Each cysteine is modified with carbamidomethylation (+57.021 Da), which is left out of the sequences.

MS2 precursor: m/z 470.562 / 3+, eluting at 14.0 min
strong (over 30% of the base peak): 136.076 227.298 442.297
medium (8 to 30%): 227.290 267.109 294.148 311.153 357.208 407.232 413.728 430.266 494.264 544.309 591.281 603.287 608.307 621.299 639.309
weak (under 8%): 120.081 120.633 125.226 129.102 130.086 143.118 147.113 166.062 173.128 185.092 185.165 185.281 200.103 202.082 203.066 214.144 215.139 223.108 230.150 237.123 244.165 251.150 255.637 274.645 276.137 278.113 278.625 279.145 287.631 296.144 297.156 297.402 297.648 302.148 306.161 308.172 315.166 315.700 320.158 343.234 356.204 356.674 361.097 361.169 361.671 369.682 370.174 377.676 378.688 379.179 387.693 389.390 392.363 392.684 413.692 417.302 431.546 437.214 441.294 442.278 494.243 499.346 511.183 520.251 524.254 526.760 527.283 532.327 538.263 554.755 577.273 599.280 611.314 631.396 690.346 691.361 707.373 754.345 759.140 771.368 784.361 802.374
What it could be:
1. GIHETTYNSIM(ox)K - 0.99
Mods: oxidation on M11; Elemental formula: C60H96N16O21S; Monoisotopic mass: 1408.6657 Da; Bond coverage: 9 of 11; Order taken from the database: G1-H3
Fragment matches: 129.10 y1-H2O+; 130.09 y1-NH3+; 136.08 imm. Y; 143.12 a2+; 147.11 y1+; 202.08 int NS; 230.15 y2-CH4SO+; 251.15 int IH; 267.11 int HE; 276.14 y2-H2O+; 278.11 int YN; 294.15 y2+; 296.14 y5-NH3++; 297.16 int NSI-H2O; 308.17 b3+; 311.15 b6-H2O++; 315.17 int NSI; 320.16 b6++; 343.23 y3-CH4SO+; 377.68 y6-NH3++; 392.68 b7-H2O++; 407.23 y3+; 430.27 y4-CH4SO+; 437.21 b4+; 494.26 y4+; 520.25 b5-H2O+; 538.26 b5+; 544.31 y5-CH4SO+; 591.28 y5-NH3+; 608.31 y5+; 611.31 a6+; 621.30 b6-H2O+; 639.31 b6+; 707.37 y6-CH4SO+; 754.35 y6-NH3+; 771.37 y6+; 784.36 b7-H2O+; 802.37 b7+

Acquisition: The material is from Homo sapiens. For digestion, trypsin was used. The spectra come from Orbitrap Exploris 480, and fragmentation was by HCD.